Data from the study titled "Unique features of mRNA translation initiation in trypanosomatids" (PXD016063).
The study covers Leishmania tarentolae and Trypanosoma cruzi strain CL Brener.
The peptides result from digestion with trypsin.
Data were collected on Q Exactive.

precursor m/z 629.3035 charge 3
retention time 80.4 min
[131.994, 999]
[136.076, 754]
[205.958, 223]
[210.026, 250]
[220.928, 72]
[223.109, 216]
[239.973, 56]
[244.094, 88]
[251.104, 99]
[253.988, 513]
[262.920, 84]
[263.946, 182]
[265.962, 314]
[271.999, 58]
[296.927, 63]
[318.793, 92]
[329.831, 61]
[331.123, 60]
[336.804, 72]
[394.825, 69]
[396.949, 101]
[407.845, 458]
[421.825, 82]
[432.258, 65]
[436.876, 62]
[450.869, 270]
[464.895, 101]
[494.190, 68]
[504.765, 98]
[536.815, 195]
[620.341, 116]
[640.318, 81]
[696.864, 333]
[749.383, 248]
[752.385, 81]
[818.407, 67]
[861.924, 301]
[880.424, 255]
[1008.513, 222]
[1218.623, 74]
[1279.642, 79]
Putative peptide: YSDQLGDVKMESTAVSR
Posterior probability: 99%
Other candidates: none in contention
Modified residues: none | Molecular formula: C78H128N22O30S | Precursor mass error: -0.0 ppm | Bond coverage: 9 of 16 | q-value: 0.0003
Ion assignments: 136.076 immonium Y | 223.109 a(2)+ | 244.094 DQ internal | 251.104 b(2)+ | 331.123 SDQ internal | 432.258 y(4)+ | 494.190 b(4)+ | 504.765 y(9)++ | 620.341 y(6)+ | 640.318 y(12)++ | 696.864 y(13)++ | 749.383 y(7)+ | 752.385 y(14)-NH3++ | 818.407 y(15)++ | 861.924 y(16)++ | 880.424 y(8)+ | 1008.513 y(9)+ | 1279.642 y(12)+